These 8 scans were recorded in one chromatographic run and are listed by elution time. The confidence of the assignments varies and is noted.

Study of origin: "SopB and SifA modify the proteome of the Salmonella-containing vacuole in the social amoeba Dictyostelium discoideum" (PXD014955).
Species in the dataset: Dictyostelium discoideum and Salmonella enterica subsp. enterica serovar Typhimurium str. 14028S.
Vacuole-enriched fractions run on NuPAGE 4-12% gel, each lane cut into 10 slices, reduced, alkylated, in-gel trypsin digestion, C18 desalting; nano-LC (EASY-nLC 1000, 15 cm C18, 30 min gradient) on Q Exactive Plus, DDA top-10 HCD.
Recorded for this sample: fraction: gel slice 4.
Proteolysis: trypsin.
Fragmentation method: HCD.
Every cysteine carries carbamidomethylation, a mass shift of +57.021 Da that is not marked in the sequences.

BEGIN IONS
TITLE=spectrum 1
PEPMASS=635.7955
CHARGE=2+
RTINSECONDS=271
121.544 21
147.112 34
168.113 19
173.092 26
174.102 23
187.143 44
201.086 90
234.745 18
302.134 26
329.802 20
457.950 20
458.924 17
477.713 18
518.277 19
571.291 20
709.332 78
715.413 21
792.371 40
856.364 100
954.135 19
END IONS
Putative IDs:
#1 AETLM(ox)STGSTEK (prob. 0.90)
Explained peaks: 147.112 is y1 | 709.332 is y7 | 856.364 is y8 | 201.086 is b2 | 302.134 is b3 | 792.371 is y8-CH4SO | 173.092 is a2

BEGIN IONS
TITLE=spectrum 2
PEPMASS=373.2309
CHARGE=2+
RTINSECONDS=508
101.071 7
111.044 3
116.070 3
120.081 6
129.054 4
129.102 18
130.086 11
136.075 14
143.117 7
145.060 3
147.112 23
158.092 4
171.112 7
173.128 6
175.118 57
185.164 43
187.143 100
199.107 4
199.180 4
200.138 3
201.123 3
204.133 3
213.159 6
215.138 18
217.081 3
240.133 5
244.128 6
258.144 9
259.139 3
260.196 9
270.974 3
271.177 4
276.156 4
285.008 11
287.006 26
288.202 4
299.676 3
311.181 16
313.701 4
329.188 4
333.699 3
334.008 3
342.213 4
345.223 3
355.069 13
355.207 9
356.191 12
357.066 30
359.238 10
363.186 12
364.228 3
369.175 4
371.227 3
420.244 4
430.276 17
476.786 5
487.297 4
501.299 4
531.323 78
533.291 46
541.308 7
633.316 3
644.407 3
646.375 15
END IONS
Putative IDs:
#1 TLTAAIR (prob. 0.98)
Explained peaks: 175.118 is y1 | 288.202 is y2 | 359.238 is y3 | 430.276 is y4 | 531.323 is y5 | 644.407 is y6 | 215.138 is b2 | 158.092 is y1-NH3 | 271.177 is y2-NH3 | 342.213 is y3-NH3 | 313.701 is y6-H2O^2 | 187.143 is a2 | 364.228 is parent-H2O^2 | 244.128 is int. TAA

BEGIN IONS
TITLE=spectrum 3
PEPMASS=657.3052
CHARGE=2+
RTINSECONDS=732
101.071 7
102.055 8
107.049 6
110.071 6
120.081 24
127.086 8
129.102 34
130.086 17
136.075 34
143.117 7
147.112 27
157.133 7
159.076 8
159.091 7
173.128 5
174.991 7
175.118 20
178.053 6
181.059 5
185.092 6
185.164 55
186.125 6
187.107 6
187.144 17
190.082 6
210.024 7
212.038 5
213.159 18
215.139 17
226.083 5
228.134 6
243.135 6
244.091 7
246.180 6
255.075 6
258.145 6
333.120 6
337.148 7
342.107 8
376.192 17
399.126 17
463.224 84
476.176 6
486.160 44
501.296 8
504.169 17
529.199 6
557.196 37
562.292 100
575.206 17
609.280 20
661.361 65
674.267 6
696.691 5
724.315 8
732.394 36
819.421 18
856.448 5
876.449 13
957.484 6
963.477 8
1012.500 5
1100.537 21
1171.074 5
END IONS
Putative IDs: unidentified

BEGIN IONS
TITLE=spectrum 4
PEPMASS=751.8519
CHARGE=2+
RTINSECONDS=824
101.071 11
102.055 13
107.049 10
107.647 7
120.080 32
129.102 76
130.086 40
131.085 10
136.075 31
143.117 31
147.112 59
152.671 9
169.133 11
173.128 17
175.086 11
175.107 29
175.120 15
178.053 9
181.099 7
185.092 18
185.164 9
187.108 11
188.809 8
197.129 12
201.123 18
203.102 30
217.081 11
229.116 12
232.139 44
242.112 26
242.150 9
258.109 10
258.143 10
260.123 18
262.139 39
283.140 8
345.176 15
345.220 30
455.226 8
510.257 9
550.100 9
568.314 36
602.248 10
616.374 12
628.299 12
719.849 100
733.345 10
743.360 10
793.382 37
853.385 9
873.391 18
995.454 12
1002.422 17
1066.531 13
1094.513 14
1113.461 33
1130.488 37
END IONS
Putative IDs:
#1 TTGIQESEFTFDK (prob. 0.98)
Explained peaks: 147.112 is y1 | 262.139 is y2 | 510.257 is y4 | 873.391 is y7 | 1002.422 is y8 | 1130.488 is y9 | 203.102 is b2 | 260.123 is b3 | 1094.513 is b10 | 129.102 is y1-H2O | 130.086 is y1-NH3 | 1113.461 is y9-NH3 | 185.092 is b2-H2O | 242.112 is b3-H2O | 175.107 is a2 | 101.071 is imm(Q) | 102.055 is imm(E) | 120.080 is imm(F)

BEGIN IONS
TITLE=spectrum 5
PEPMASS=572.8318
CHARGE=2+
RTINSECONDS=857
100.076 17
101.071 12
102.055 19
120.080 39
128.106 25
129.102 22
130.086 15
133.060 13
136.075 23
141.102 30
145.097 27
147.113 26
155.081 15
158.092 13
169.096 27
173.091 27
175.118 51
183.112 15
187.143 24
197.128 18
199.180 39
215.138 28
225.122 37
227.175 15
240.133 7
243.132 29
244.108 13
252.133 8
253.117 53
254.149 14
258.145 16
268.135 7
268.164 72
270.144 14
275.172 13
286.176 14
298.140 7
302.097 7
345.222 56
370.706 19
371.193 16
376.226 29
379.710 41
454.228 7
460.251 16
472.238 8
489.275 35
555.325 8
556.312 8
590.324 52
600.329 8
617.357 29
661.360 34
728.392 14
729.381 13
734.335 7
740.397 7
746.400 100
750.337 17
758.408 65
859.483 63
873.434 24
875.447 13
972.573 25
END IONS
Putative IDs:
#1 ATLIEQLTQK (prob. 0.98)
Explained peaks: 147.113 is y1 | 275.172 is y2 | 376.226 is y3 | 617.357 is y5 | 746.400 is y6 | 859.483 is y7 | 972.573 is y8 | 173.091 is b2 | 286.176 is b3 | 129.102 is y1-H2O | 130.086 is y1-NH3 | 258.145 is y2-NH3 | 600.329 is y5-NH3 | 728.392 is y6-H2O | 729.381 is y6-NH3 | 155.081 is b2-H2O | 268.164 is b3-H2O | 145.097 is a2 | 371.193 is int. IEQ | 472.238 is int. EQLT | 101.071 is imm(Q) | 102.055 is imm(E)

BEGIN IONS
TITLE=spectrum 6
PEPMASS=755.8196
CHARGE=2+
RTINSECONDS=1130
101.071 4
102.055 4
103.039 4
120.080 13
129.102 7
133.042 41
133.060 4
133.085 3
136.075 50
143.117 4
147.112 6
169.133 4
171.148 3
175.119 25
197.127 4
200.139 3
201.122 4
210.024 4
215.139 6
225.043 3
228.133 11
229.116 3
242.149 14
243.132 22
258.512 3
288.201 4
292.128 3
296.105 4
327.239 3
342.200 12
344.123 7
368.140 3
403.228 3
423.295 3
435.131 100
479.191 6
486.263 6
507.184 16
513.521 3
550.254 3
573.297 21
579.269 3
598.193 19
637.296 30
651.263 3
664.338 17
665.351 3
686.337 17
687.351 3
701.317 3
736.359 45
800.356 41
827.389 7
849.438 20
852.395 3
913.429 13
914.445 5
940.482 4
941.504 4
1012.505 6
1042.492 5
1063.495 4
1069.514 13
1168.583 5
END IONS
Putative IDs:
#1 (pyro)-QYCYLYSM(ox)IDR (prob. 0.70)
Explained peaks: 175.119 is y1 | 403.228 is y3 | 637.296 is y5 | 800.356 is y6 | 435.131 is b3 | 598.193 is b4 | 486.263 is y4-CH4SO | 573.297 is y5-CH4SO | 736.359 is y6-CH4SO | 849.438 is y7-CH4SO | 1012.505 is y8-CH4SO | 101.071 is imm(Q) | 133.042 is imm(C(cam)) | 136.075 is imm(Y)

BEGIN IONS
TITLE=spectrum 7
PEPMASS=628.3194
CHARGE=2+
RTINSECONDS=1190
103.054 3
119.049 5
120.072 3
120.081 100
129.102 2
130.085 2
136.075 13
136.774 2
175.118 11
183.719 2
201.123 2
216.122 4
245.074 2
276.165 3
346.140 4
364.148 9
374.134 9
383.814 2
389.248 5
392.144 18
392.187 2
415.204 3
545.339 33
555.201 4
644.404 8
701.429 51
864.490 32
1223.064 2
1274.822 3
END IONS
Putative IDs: no confident match

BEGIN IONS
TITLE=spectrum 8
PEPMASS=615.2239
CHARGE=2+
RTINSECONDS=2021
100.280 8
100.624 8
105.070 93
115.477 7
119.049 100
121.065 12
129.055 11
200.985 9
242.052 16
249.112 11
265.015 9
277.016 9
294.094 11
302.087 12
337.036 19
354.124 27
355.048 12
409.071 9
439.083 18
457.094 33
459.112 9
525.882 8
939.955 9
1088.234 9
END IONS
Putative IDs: no confident match